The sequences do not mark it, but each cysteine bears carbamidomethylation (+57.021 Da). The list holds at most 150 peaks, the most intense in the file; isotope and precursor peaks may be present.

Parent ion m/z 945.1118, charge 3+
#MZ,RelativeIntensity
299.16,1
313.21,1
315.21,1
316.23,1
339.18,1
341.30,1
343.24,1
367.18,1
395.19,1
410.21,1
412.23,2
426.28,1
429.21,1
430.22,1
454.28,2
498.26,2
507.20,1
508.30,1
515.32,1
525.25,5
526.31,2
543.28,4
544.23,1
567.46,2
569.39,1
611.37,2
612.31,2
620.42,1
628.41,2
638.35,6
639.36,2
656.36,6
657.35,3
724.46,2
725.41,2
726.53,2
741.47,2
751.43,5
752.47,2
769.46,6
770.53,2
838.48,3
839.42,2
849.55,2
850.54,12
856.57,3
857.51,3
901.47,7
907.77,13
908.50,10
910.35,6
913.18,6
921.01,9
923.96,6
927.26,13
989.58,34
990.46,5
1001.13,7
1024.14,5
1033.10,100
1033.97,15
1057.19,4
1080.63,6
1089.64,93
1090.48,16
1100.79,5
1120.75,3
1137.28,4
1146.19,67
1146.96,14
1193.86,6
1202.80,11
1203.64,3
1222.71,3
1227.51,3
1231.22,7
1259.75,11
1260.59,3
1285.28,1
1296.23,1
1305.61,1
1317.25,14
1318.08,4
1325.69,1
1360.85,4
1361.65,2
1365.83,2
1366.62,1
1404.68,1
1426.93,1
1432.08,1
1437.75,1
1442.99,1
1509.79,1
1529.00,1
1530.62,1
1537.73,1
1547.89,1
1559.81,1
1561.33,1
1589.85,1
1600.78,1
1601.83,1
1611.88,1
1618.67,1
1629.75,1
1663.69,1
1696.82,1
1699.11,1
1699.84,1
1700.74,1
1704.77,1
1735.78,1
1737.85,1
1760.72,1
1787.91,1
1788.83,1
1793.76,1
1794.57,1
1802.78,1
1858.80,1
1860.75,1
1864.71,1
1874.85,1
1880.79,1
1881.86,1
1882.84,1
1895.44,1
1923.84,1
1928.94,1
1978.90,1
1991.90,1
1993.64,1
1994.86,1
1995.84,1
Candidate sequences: {"LSDGGLLLSYDGSSYTTYM(ox)K(+8)EEVDR(+10)": 0.99}
Molecular formula: C109[13C]12H187N23[15N]6O46S
Calculated monoisotopic mass: 2832.3130 Da
Share of listed intensity explained: 67%
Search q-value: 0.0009
Protein match: Acetyl-CoA carboxylase 1 (ACACA, Q13085)
Residues: 709-733
Neutral mass: 2832.314 Da
Order not shown by the fragments: Y10-D11, G12-S14, Y15-R25
Peak annotations: 850.54 is y14 2+, 989.58 is y16 2+, 1033.10 is y17 2+, 1089.64 is y18 2+, 1146.19 is y19 2+, 1202.80 is y20 2+, 1231.22 is y21 2+, 1259.75 is y22 2+, 1317.25 is y23 2+, 1360.85 is y24 2+, 543.28 is b6, 656.36 is b7, 769.46 is b8, 856.57 is b9, 1365.83 is b14, 1024.14 is y17-H2O 2+, 412.23 is b5-H2O, 525.25 is b6-H2O, 638.35 is b7-H2O, 751.43 is b8-H2O, 838.48 is b9-H2O, 628.41 is a7, 907.77 is y15 2+ or y24 3+, 526.31 is b6-H2O iso1, 544.23 is b6 iso1, 752.47 is b8-H2O iso1, 770.53 is b8 iso1, 839.42 is b9-H2O iso1

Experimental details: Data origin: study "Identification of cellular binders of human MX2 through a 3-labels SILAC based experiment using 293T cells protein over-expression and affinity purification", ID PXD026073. The sample analysed here came from Homo sapiens. Sample conditions: strain: 293T; material: cell lysate; extract: streptavidin affinity purification. Digest: trypsin. What were the spectra measured on? LTQ Orbitrap Velos. Fragment m/z values are accurate only to about 0.5.